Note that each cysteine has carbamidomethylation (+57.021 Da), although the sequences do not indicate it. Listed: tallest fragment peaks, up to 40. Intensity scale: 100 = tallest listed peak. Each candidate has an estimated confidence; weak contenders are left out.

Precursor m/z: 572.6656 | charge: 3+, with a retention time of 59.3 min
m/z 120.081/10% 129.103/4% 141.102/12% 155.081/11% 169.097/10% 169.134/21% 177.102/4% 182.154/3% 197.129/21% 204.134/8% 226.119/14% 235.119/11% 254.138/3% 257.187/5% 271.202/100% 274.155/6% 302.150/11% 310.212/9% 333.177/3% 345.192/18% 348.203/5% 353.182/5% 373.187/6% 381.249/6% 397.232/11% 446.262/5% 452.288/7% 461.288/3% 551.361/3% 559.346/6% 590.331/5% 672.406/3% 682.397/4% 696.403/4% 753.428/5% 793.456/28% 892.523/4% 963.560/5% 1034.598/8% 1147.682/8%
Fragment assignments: {"imm(F)": 120.081, "y1-18": 129.103, "a2": 141.102, "b2": 169.097, "y2": 204.134, "b3": 226.119, "int PGF": 302.150, "int PVL": 310.212, "y3": 333.177, "a4": 345.192, "int PHI": 348.203, "b4": 373.187, "int PVLA": 381.249, "y7(2+)": 397.232, "y4": 446.262, "int PVLAA": 452.288, "int PHII": 461.288, "y5": 559.346, "int PHIIE": 590.331, "y13(2+)": 672.406, "b7": 682.397, "y6": 696.403, "b8": 753.428, "y7": 793.456, "y8": 892.523, "y9": 963.560, "y10": 1034.598, "y11": 1147.682}
Ranking:
1) APGFPVLAAVPHIIEGK 0.99
Molecular formula: C82H130N20O20; Monoisotopic mass: 1714.9770 Da; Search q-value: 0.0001; Source protein: NADH-quinone oxidoreductase subunit D (nuoD, Q1D8S7); Residues: 378-394; Protein's organism: Myxococcus xanthus; Measured neutral mass: 1714.975 Da

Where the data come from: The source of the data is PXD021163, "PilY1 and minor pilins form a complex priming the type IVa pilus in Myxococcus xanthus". The biological material was derived from Myxococcus xanthus DK 1622. Experimental condition: strain: DK1622 derivative. Proteins were proteolysed with trypsin. Data acquired on Q Exactive.